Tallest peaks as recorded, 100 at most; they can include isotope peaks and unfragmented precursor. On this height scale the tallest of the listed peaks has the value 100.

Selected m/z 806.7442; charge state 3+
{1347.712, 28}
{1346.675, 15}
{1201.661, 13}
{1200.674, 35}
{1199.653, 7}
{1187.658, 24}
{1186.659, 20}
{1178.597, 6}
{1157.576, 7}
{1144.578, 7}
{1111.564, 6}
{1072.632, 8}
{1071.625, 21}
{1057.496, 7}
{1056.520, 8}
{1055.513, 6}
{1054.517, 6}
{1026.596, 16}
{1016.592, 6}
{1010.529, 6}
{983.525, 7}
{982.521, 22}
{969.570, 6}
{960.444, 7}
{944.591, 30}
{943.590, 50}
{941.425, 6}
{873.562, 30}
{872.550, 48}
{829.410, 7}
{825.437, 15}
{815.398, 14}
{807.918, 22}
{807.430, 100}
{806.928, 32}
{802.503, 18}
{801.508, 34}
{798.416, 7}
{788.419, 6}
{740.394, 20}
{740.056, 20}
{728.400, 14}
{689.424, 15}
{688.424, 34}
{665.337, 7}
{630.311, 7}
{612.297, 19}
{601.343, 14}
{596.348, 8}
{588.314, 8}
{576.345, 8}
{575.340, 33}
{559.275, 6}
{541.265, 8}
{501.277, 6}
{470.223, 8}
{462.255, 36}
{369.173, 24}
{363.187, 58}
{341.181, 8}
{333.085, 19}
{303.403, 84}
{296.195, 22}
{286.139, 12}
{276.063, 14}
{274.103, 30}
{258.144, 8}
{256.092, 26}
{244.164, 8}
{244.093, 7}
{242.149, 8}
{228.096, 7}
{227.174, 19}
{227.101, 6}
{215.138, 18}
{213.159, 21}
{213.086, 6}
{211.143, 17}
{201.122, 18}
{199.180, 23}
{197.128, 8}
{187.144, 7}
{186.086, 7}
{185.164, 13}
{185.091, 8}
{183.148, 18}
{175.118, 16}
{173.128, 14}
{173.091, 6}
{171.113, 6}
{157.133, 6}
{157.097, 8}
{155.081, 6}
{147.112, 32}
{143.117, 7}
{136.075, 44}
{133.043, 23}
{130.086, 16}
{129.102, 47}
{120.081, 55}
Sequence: DGTITAANASGIC(cam)DGAAALILVSEK
Certainty: 0.99
Runners-up: none
PTMs: carbamidomethylation on C13
Chemical formula: C101H172N28O38S
Calculated monoisotopic mass: 2417.2108 Da
Error: -0.0 ppm
Explained intensity: 43%
Order taken from the database: D1-T3, I4-A6, N8-A9, S10-I12, G15-A16, S23-E24
Peaks accounted for: 147.112 = y1; 363.187 = y3; 462.255 = y4; 575.340 = y5; 688.424 = y6; 801.508 = y7; 872.550 = y8; 943.590 = y9; 1071.625 = y11; 1186.659 = y12; 1346.675 = y13; 274.103 = b3; 559.275 = b6; 630.311 = b7; 815.398 = b9; 129.102 = y1-H2O; 130.086 = y1-NH3; 258.144 = y2-H2O; 173.091 = y3-H2O++; 665.337 = y13-NH3++; 256.092 = b3-H2O; 369.173 = b4-H2O; 470.223 = b5-H2O; 541.265 = b6-H2O; 612.297 = b7-H2O; 941.425 = b11-H2O; 1054.517 = b12-H2O; 244.093 = int(DGA); 333.085 = int(C(cam)DG); 133.043 = C(cam) immonium; 576.345 = y5 iso1; 689.424 = y6 iso1; 944.591 = y9 iso1; 1055.513 = b12-H2O iso1; 1056.520 = b12-H2O iso2; 1072.632 = y11 iso1; 1187.658 = y12 iso1

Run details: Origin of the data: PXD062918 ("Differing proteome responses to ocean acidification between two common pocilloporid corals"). Taxonomy: Stylophora pistillata. Tissue lysed in 5% SDS buffer with grinding and sonication, reduced (DTT), alkylated (IAA), ethanol-precipitated, digested with trypsin, C18 SPE desalted; label-free LC-MS/MS on Q Exactive HF (P. damicornis) and Orbitrap Fusion Lumos. The sample: material: whole body tissue; treatment: seawater pCO2 ~480 ppm (control); time: 62 days; medium: seawater at 28 C; method: Q Exactive HF, label-free. Peptides were generated by digestion with trypsin. Precursors were fragmented using HCD.